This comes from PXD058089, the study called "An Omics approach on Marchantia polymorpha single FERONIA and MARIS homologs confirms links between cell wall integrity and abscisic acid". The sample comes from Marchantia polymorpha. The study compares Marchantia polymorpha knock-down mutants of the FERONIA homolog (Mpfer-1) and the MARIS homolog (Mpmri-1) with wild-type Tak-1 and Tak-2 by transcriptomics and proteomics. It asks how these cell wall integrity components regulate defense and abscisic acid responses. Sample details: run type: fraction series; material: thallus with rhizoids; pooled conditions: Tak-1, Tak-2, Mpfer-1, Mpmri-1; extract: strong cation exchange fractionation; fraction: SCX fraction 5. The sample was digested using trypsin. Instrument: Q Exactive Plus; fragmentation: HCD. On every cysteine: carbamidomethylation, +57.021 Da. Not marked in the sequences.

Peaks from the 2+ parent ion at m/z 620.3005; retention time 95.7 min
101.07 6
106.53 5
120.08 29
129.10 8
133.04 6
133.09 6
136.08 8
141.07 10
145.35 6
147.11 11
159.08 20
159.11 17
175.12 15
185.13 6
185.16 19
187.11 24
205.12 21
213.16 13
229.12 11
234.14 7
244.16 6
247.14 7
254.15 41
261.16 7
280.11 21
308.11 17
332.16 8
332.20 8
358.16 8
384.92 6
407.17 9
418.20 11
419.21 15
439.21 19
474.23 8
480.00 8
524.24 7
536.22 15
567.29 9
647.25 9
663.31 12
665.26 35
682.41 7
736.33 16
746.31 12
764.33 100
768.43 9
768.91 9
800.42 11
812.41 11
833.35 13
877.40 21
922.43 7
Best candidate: CFVEEVLASVS, confident
PTMs: only the fixed ones
Precursor mass error: +0.9 ppm
Matched intensity: 57%
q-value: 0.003
Observed mass: 1238.586 Da
Order taken from the database: C1-F2, A8-S9, V10-S11
Peak labels: 764.33 b6 | 665.26 b5 | 120.08 F immonium | 187.11 y2-18 | 205.12 y2 | 280.11 a2 | 877.40 b7 | 159.08 internal AS | 185.16 internal VL-28 | 308.11 b2 | 736.33 a6 | 536.22 b4 | 213.16 internal VL | 746.31 b6-18 | 229.12 internal VE | 141.07 internal AS-18 | 647.25 b5-18 | 407.17 b3 | 358.16 internal VEE | 247.14 internal FV | 185.13 internal LA | 133.04 a1